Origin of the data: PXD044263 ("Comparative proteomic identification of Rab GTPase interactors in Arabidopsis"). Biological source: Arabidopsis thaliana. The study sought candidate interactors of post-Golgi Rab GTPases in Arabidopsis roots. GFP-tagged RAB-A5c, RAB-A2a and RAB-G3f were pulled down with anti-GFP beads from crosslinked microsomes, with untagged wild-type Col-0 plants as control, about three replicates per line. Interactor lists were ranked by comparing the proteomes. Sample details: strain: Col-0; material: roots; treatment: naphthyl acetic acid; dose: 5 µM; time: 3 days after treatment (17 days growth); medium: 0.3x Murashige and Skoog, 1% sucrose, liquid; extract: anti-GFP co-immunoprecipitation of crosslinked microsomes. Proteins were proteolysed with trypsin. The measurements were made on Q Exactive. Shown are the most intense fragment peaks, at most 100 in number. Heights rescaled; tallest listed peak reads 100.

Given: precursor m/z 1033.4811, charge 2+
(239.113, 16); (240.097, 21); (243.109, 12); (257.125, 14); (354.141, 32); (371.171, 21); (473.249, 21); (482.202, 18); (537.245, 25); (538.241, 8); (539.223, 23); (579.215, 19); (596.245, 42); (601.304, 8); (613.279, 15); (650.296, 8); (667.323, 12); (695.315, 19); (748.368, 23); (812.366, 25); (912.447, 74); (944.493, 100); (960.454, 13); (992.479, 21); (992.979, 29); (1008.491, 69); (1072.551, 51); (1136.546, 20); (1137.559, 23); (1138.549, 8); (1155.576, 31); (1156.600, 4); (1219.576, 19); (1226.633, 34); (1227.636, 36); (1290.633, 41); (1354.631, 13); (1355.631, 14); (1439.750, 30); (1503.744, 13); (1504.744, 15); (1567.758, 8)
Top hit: QQNQGGVAM(+15.99)GAPVFQGGM(+15.99)TR
Confidence in the match: good
Lower-ranked matches: n/a
Modified residues: oxidation on M9 and oxidation on M18; Chemical formula: C84H136N28O29S2; Theoretical neutral mass: 2064.9469 Da; Explained intensity: 67%; Bonds covered: 9 of 19; Precursor neutral mass: 2064.948 Da; Stretches of unproven order: A8-M9, G10-A11, P12-V13, F14-Q15, G16-R20
Marked peaks: 239.113 = b2-H2O | 240.097 = b2-NH3 | 243.109 = QGG internal | 257.125 = b2 | 354.141 = b3-NH3 | 371.171 = b3 | 473.249 = y5-CH4SO | 482.202 = b4-NH3 | 537.245 = y5 | 538.241 = b5-H2O | 539.223 = b5-NH3 | 596.245 = b6-NH3 | 601.304 = y6-CH4SO | 613.279 = b6 | 695.315 = b7-NH3 | 812.366 = y7 | 944.493 = y9-CH4SO | 960.454 = y19-H2O(2+) | 1008.491 = y9 | 1072.551 = y11-CH4SO | 1136.546 = y11 | 1137.559 = y11 M+1 | 1290.633 = y13-CH4SO | 1354.631 = y13 | 1355.631 = y13 M+1 | 1503.744 = y16-CH4SO | 1504.744 = y16-CH4SO M+1 | 1567.758 = y16